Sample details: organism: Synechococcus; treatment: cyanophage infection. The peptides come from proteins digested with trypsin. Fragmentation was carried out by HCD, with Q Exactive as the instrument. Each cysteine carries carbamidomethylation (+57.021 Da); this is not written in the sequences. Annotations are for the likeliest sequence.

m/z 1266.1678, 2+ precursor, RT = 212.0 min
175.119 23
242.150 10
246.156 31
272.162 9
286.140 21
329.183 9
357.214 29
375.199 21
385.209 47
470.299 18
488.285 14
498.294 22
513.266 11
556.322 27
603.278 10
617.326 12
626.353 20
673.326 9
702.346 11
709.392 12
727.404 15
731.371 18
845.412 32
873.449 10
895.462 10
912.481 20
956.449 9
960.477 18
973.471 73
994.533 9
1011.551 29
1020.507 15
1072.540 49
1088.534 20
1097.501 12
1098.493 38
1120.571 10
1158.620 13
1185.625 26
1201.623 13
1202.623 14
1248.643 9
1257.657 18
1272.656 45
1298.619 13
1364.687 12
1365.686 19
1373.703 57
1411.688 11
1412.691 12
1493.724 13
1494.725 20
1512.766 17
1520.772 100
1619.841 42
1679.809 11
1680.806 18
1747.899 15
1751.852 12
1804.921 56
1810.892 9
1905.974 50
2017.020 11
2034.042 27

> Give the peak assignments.
m/z 175.12: y1
m/z 246.16: y2
m/z 375.20: y3
m/z 488.29: y4
m/z 617.33: y5
m/z 731.37: y6
m/z 845.41: y7
m/z 973.47: y8
m/z 1072.54: y9
m/z 1185.63: y10
m/z 1272.66: y11
m/z 1373.70: y12
m/z 1520.77: y13
m/z 1619.84: y14
m/z 1747.90: y15
m/z 1804.92: y16
m/z 1905.97: y17
m/z 2034.04: y18
m/z 286.14: b3
m/z 385.21: b4
m/z 498.29: b5
m/z 626.35: b6
m/z 727.40: b7
m/z 912.48: b9
m/z 1011.55: b10
m/z 1158.62: b11
m/z 956.45: y8-NH3
m/z 709.39: b7-H2O
m/z 895.46: b9-NH3
m/z 357.21: a4
m/z 470.30: a5
m/z 1257.66: parent-NH3^2
m/z 242.15: internal-IQ

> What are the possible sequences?
LGDVIQTGQVFTSLVQNNELEAR
Reliability: probable, 90%
Other candidates: nothing close